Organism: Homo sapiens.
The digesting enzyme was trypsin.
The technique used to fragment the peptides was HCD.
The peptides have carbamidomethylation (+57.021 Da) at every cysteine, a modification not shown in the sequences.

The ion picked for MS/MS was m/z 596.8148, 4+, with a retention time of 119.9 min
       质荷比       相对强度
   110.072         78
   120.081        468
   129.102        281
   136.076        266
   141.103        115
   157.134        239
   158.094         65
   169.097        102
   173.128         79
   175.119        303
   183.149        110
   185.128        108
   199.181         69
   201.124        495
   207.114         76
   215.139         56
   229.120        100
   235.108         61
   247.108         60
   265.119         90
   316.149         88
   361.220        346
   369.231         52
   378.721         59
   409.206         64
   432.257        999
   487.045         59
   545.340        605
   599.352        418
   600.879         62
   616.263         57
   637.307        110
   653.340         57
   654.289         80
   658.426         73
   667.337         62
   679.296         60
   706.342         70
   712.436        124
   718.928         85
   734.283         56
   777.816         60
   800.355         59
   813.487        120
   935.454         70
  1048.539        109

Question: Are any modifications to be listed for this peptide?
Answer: No, there is none to report.

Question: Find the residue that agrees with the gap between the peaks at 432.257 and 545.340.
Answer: That is a gap of 113.083, so it matches leucine or isoleucine (L/I) (residue mass 113.084).

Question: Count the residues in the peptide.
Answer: Residues: 20.

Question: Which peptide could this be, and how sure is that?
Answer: DLSFKDTQLKEYEELLASVR [99%]

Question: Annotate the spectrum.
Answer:
432.26,y4
545.34,y5
201.12,a2
120.08,imm. F
361.22,y3
175.12,y1
136.08,imm. Y
157.13,int. LA-CO
1048.54,b9
185.13,int. LA
229.12,b2
316.15,b3
207.11,int. SF-CO
658.43,y6
706.34,b6
935.45,b8
158.09,y1-NH3
235.11,int. SF
653.34,b11^2+

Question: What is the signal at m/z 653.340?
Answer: At m/z 653.340: b11^2+, corresponding to the first 11 residues (DLSFKDTQLKE), charge 2+.

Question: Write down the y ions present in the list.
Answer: y1, y3, y4, y5 and y6.

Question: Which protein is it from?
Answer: Protein POF1B (POF1B, Q8WVV4), residues 362 to 381.

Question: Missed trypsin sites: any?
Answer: Count: 2. Location: after K5 and K10.